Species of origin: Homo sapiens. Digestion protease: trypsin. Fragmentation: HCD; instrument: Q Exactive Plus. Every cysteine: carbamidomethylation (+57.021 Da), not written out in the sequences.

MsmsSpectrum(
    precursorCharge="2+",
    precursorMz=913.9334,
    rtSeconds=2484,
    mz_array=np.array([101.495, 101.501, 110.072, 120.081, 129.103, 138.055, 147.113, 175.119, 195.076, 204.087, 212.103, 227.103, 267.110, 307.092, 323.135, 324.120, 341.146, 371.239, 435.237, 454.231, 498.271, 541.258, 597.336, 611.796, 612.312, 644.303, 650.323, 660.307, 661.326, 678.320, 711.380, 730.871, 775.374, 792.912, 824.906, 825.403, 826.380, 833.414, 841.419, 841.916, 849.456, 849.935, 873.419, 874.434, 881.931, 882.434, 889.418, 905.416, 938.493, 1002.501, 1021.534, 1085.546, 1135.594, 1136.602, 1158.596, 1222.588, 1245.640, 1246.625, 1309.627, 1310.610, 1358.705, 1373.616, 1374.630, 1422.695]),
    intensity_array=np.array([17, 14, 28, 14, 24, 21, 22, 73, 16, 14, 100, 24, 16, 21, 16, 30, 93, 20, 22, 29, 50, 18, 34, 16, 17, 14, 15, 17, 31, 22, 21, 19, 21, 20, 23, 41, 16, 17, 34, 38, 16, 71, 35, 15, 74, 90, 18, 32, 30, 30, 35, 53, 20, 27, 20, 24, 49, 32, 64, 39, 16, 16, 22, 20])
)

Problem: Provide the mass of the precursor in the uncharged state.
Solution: The m/z less the proton mass (1.00728), all multiplied by 2, is 1825.852 Da.

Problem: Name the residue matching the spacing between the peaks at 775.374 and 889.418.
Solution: Delta = 114.044; match: asparagine (N) (residue mass 114.043).

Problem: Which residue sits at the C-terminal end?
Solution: That is arginine (R).

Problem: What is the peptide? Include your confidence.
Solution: NPEISHM(ox)LNNPELM(ox)R, probability 99%

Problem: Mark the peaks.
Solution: 110.072: immonium H, 175.119: y1, 195.076: b2-NH3, 212.103: b2, 323.135: b3-H2O, 324.120: b3-NH3, 341.146: b3, 371.239: y3-CH4SO, 435.237: y3, 454.231: b4, 541.258: b5, 597.336: y5-CH4SO, 644.303: y5-NH3, 650.323: a6, 660.307: b6-H2O, 661.326: y5, 678.320: b6, 711.380: y6-CH4SO, 775.374: y6, 874.434: b8-CH4SO, 881.931: precursor-CH4SO(2+), 882.434: precursor-CH4SO(2+) M+1, 889.418: y7, 905.416: precursor-NH3(2+), 1002.501: y8, 1309.627: y11-CH4SO, 1373.616: y11, 1374.630: b12-H2O

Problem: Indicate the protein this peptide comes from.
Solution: Ubiquilin-4 (UBQLN4, Q9NRR5), residues 232 to 246.

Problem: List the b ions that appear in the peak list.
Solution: b2, b3, b4, b5 and b6.

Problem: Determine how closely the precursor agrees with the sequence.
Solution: +3.9 ppm, based on a calculated m/z of 913.9298.

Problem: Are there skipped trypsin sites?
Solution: Zero.